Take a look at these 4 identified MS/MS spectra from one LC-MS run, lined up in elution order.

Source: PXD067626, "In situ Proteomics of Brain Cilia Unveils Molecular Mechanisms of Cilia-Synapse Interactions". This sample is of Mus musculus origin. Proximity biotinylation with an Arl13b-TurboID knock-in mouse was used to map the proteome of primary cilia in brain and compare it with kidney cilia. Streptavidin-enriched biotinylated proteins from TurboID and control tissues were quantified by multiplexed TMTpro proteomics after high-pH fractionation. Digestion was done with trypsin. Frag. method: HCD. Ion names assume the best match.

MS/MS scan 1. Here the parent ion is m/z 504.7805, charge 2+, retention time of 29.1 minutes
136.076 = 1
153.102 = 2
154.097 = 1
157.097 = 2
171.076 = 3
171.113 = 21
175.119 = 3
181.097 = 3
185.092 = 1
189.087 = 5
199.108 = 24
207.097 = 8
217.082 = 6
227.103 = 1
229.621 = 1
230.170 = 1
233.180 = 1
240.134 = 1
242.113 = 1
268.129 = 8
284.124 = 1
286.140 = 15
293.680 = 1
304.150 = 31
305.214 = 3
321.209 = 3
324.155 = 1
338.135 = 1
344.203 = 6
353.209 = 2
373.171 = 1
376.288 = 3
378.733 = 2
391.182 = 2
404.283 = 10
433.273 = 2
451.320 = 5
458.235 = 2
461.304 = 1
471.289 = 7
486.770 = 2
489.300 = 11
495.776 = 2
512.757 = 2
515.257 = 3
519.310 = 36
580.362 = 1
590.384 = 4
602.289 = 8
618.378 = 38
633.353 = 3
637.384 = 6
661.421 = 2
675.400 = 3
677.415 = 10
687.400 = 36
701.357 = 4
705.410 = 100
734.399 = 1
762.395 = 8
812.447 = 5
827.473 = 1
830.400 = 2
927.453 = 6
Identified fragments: y2 = 207.097 | y3 = 304.150 | y4 = 391.182 | b1 = 404.283 | b2 = 519.310 | b3 = 618.378 | b4 = 705.410 | y2-H2O = 189.087 | y3-H2O = 286.140 | y4-H2O = 373.171 | b4-H2O = 687.400 | a1 = 376.288 | a3 = 590.384 | a4 = 677.415 | parent-H2O++ = 495.776 | internal SP-CO = 157.097 | internal PT-CO = 171.113 | internal PT-H2O = 181.097 | internal SP = 185.092 | internal PT = 199.108 | intact tag = 305.214
Match: (+304.21)-VDVSPTS
Posterior probability: 98%
Next best: nothing close
Cleavage: one end was not made by the enzyme

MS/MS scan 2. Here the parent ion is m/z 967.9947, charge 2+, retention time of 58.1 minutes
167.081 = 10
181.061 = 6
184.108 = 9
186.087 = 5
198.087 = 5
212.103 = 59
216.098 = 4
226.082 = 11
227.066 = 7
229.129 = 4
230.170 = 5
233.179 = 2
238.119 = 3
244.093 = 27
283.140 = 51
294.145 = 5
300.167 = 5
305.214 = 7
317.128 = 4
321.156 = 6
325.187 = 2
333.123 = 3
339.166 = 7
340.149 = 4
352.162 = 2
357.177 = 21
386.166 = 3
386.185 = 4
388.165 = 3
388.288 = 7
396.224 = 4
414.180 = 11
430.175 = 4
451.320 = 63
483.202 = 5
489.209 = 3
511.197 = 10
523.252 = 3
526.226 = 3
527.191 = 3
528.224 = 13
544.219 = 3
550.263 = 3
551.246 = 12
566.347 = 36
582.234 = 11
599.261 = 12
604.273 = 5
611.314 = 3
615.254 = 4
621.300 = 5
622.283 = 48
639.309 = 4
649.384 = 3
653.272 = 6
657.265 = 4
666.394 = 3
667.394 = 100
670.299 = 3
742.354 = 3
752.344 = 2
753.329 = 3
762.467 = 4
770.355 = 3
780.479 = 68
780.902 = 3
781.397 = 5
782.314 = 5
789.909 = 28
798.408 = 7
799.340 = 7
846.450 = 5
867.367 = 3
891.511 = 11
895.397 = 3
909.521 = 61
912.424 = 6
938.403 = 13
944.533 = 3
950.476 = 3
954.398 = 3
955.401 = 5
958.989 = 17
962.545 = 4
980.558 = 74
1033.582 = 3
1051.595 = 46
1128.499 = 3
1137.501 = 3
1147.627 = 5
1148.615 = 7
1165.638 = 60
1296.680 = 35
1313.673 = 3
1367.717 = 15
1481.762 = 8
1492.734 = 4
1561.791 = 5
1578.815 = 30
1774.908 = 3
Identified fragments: y1 = 451.320 | y2 = 566.347 | y3 = 667.394 | y4 = 780.479 | y5 = 909.521 | y6 = 980.558 | y7 = 1051.595 | y8 = 1165.638 | y9 = 1296.680 | y10 = 1367.717 | y11 = 1481.762 | y12 = 1578.815 | y12++ = 789.909 | y13++ = 846.450 | b2 = 244.093 | b3 = 357.177 | b6 = 639.309 | b7 = 770.355 | y3-H2O = 649.384 | y4-H2O = 762.467 | y5-H2O = 891.511 | y6-H2O = 962.545 | y7-H2O = 1033.582 | y8-H2O = 1147.627 | y8-NH3 = 1148.615 | y12-NH3 = 1561.791 | y12-H2O++ = 780.902 | y12-NH3++ = 781.397 | b2-H2O = 226.082 | b2-NH3 = 227.066 | b3-H2O = 339.166 | b3-NH3 = 340.149 | b5-H2O = 550.263 | b5-NH3 = 551.246 | b6-H2O = 621.300 | b6-NH3 = 622.283 | b7-H2O = 752.344 | b7-NH3 = 753.329 | b8-NH3 = 867.367 | b9-NH3 = 938.403 | b11-H2O = 1137.501 | a2 = 216.098 | a6 = 611.314 | a7 = 742.354 | parent-H2O++ = 958.989 | internal PN-CO = 184.108 | internal NA = 186.087 | internal PN = 212.103 | internal PNA = 283.140 | internal NAM = 317.128 | internal LPN = 325.187 | internal NAAE = 386.166 | internal AMNA = 388.165 | internal LPNA = 396.224 | internal PNAM = 414.180 | internal PNAMN = 528.224 | internal PNAMNA = 599.261 | intact tag = 305.214
Match: QDLPNAMNAAEITDK(+304.21)
Posterior probability: 99%
Next best: nothing close

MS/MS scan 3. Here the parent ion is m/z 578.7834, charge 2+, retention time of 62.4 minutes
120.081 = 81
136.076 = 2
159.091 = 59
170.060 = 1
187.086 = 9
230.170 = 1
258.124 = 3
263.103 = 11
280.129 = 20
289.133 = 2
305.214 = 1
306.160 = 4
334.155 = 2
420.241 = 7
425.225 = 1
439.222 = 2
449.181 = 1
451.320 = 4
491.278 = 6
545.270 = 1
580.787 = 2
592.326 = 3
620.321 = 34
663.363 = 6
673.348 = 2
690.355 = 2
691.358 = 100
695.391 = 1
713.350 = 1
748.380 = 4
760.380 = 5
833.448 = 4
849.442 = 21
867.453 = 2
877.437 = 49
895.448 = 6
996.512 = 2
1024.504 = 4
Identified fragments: y2 = 280.129 | b1 = 420.241 | b2 = 491.278 | b3 = 620.321 | b4 = 691.358 | b5 = 877.437 | b6 = 1024.504 | y2-NH3 = 263.103 | y3-NH3 = 449.181 | b4-H2O = 673.348 | a3 = 592.326 | a4 = 663.363 | a5 = 849.442 | a6 = 996.512 | internal AW = 258.124 | internal WF-CO = 306.160 | internal WF = 334.155 | F immonium = 120.081 | W immonium = 159.091 | intact tag = 305.214
Match: (+304.21)-DAEAWFN
Posterior probability: 99%
Next best: nothing close
Cleavage: one end was not made by the enzyme

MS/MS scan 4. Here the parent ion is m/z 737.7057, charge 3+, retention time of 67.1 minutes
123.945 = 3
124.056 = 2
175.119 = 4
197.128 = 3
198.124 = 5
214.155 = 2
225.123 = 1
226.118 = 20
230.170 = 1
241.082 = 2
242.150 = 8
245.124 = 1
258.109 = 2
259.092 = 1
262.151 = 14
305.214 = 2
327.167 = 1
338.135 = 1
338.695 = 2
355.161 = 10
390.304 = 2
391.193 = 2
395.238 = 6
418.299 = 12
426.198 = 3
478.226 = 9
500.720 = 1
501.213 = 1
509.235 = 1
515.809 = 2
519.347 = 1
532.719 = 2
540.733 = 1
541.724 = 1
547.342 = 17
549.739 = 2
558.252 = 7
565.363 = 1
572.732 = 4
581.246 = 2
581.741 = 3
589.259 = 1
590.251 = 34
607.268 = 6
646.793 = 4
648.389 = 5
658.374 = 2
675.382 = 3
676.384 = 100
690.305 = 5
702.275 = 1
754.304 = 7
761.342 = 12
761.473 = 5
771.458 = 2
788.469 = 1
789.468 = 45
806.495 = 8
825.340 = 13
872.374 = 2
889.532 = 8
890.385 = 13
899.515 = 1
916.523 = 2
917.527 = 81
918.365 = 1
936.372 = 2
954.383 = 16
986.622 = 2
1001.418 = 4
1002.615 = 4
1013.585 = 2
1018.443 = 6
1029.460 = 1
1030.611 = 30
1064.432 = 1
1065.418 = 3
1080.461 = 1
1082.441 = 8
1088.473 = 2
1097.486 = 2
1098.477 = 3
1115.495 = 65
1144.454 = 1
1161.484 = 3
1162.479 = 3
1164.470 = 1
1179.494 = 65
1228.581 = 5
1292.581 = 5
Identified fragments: y1 = 175.119 | y2 = 262.151 | y3 = 391.193 | y4 = 478.226 | y5 = 607.268 | y6 = 754.304 | y7 = 825.340 | y8 = 954.383 | y9 = 1082.441 | y9++ = 541.724 | y10 = 1179.494 | y10++ = 590.251 | y11 = 1292.581 | y11++ = 646.793 | b1 = 418.299 | b2 = 547.342 | b3 = 676.384 | b4 = 789.468 | b5 = 917.527 | b6 = 1030.611 | y2-NH3 = 245.124 | y5-H2O = 589.259 | y6-CH4SO = 690.305 | y7-CH4SO = 761.342 | y8-CH4SO = 890.385 | y8-H2O = 936.372 | y9-CH4SO = 1018.443 | y9-H2O = 1064.432 | y9-NH3 = 1065.418 | y9-H2O++ = 532.719 | y10-CH4SO = 1115.495 | y10-H2O = 1161.484 | y10-CH4SO++ = 558.252 | y10-H2O++ = 581.246 | y10-NH3++ = 581.741 | y11-CH4SO = 1228.581 | b3-H2O = 658.374 | b4-H2O = 771.458 | b5-H2O = 899.515 | b6-NH3 = 1013.585 | a1 = 390.304 | a2 = 519.347 | a3 = 648.389 | a4 = 761.473 | a5 = 889.532 | a6 = 1002.615 | internal PQ-CO = 198.124 | internal LQ-CO = 214.155 | internal PQ = 226.118 | internal EE-H2O = 241.082 | internal LQ = 242.150 | internal QE = 258.109 | internal EE = 259.092 | internal PQE = 355.161 | internal PQEA = 426.198 | internal PQEAM(+15.99)E = 702.275 | intact tag = 305.214 | y10-H2O isotope = 1162.479
Match: (+304.21)-LEELQLPQEAM(+15.99)ESESR isolated at M+2
Posterior probability: 99%
Next best: nothing close